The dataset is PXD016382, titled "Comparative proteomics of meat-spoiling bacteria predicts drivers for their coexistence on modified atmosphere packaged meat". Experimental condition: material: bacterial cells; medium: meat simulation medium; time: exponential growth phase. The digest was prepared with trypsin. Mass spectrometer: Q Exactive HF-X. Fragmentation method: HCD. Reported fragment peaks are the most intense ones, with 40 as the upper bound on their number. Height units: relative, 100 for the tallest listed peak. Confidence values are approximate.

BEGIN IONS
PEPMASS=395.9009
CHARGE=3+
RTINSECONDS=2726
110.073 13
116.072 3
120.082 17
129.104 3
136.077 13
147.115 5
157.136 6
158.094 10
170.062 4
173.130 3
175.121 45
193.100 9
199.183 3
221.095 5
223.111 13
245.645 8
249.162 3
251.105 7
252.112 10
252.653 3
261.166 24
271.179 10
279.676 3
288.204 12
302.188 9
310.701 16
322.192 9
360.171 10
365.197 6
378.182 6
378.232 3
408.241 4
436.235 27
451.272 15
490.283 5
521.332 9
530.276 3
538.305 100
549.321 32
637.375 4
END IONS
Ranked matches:
1. AIHNLVSYLR | confident
Modifications: none
Matched intensity: 68%
Cleavages seen: 7 of 9
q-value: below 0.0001
Precursor neutral mass: 1184.681 Da
Fragment matches: {"y1": 175.12, "y2": 288.20, "y3": 451.27, "y4": 538.31, "y5": 637.38, "b3": 322.19, "b4": 436.24, "b5": 549.32, "y1-NH3": 158.09, "y2-NH3": 271.18, "a2": 157.14, "a4": 408.24, "internal SY-CO": 223.11, "internal SY": 251.11, "internal HN": 252.11, "internal IHN": 365.20, "immonium H": 110.07, "immonium Y": 136.08}